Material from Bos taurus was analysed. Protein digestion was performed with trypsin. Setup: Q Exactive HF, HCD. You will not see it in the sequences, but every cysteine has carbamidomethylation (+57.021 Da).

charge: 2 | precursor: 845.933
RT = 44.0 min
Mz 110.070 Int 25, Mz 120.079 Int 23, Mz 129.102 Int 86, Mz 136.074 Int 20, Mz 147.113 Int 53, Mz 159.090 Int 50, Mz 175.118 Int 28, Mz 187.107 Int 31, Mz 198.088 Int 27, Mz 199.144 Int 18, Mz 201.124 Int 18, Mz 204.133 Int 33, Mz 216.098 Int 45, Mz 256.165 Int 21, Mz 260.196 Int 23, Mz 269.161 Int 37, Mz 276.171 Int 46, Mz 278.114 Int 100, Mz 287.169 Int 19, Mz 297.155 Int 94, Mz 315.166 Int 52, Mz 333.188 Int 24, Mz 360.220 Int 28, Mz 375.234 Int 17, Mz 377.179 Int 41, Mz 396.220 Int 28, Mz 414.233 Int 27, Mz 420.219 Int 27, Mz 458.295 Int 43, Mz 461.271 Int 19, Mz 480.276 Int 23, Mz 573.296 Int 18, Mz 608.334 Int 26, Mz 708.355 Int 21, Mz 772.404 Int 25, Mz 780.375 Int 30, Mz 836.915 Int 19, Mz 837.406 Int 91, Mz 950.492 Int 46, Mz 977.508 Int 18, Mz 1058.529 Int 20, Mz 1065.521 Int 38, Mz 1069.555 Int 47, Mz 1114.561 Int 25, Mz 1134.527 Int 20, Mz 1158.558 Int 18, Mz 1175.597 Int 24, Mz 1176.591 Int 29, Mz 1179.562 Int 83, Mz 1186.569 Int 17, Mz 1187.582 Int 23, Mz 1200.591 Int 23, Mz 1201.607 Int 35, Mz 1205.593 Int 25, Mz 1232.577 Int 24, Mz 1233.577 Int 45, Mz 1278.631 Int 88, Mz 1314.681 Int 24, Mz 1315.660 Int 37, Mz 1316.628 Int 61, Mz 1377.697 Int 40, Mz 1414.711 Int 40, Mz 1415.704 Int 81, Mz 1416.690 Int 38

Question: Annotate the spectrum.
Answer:
* 110.07 = H immonium
* 129.10 = y1-H2O
* 136.07 = Y immonium
* 147.11 = y1
* 159.09 = W immonium
* 278.11 = b2
* 333.19 = y2
* 377.18 = b3
* 420.22 = y3
* 836.92 = prec-H2O²⁺
* 837.41 = prec-NH3²⁺
* 977.51 = y8
* 1114.56 = y9
* 1158.56 = b10
* 1201.61 = y10
* 1314.68 = y11

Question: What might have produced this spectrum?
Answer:
* YNVLSHDSIQ(deam)ISWK | very likely, 85%
* none of these | long shot, 15%

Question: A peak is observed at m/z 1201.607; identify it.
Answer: m/z 1201.607 represents y10, namely the last 10 residues (SHDSIQISWK), charge 1+.